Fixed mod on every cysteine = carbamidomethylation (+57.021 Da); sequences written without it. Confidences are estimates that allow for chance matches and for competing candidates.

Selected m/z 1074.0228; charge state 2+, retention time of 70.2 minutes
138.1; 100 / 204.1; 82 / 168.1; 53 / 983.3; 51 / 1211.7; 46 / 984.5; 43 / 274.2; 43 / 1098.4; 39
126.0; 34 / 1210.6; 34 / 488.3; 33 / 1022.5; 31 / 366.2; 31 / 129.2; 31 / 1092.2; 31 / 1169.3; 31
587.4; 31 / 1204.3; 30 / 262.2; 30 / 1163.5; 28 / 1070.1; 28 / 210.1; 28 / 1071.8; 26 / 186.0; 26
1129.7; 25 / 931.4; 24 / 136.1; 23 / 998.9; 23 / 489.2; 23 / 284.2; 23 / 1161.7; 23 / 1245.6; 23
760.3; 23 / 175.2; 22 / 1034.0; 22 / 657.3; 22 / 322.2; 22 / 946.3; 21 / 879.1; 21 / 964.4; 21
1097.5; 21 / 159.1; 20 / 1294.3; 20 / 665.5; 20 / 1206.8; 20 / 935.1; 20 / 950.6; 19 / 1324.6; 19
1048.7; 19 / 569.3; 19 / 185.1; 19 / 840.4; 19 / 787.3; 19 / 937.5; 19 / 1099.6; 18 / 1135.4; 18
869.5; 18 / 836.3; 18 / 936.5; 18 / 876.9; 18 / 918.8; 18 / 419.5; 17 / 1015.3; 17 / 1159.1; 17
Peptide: TGLSDAFMILN[Deamidated]PSPDVPESR
Confidence in the match: 0.30
Next best: none
Identified fragments: 175.2 y1; 262.2 y2; 488.3 y4; 587.4 y5; 983.3 y9; 1098.4 y10; 1211.7 y11; 1324.6 y12; 159.1 b2; 936.5 b9; 569.3 y5-H2O; 869.5 y8-NH3; 1099.6 y10 iso1

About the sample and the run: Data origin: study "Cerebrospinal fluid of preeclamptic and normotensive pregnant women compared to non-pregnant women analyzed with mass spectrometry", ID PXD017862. Biological source: Homo sapiens. The study asks whether pregnancy-related proteins in cerebrospinal fluid are associated with preeclampsia. CSF collected at spinal anesthesia from preeclamptic women, normotensive pregnant women and non-pregnant women was compared by label-free proteomics. Conditions of this sample: material: cerebrospinal fluid. Digestion enzyme: trypsin. Instrument: Orbitrap Fusion Lumos, HCD. Fragment tolerance: 0.5 m/z.